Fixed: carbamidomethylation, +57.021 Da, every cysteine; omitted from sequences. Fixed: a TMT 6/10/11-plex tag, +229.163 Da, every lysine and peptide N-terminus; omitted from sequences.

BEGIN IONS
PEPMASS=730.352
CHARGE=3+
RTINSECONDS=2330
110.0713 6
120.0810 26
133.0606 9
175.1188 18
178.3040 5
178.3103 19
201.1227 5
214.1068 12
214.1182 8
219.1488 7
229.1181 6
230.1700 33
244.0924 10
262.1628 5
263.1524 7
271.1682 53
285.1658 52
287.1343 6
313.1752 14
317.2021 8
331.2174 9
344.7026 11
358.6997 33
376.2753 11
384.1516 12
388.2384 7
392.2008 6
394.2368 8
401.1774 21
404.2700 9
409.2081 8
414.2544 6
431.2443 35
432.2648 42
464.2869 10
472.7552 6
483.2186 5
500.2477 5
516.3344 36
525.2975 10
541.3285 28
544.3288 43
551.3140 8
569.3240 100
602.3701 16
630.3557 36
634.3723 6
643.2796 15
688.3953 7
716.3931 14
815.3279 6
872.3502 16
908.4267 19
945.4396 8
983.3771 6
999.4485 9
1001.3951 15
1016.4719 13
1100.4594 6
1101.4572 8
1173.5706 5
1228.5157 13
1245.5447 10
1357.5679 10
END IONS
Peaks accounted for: y1 +N at 133.0606 | y8 at 945.4396 | y9 +A at 1016.4719 | y12 +GGD at 1245.5447 | b1 +T at 331.2174 | b2 +T at 432.2648 | b3 +H at 569.3240 | b3^2+ at 285.1658 | b4 +F at 716.3931 | b4^2+ at 358.6997 | b6^2+ +VE at 472.7552 | b9 +GGD at 1173.5706 | b15^2+ at 908.4267 | y2-17 at 229.1181 | y9-17 at 999.4485 | y12-17 at 1228.5157 | y13-17 at 1357.5679 | b2-18 at 414.2544 | b3-18 at 551.3140 | a2 at 404.2700 | a3 at 541.3285 | a4 at 688.3953 | int(DQ) at 244.0924 | int(RED) at 401.1774 | H immonium at 110.0713 | F immonium at 120.0810 | tag ion at 230.1700
Putative peptide: TTHFVEGGDAGNREDQIN
Confidence: near certain, 99%
Not ruled out: none in contention
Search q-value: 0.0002 | Taxon: Mus musculus | Residues whose order the peaks leave open: V5-E6, G7-D9, G11-D15, Q16-I17

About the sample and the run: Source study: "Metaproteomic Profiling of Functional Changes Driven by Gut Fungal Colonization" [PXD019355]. Material from Mus musculus was analysed. The sample: material: jejunal tissue. Cleavage enzyme: trypsin. Measured on Orbitrap Fusion Lumos (HCD).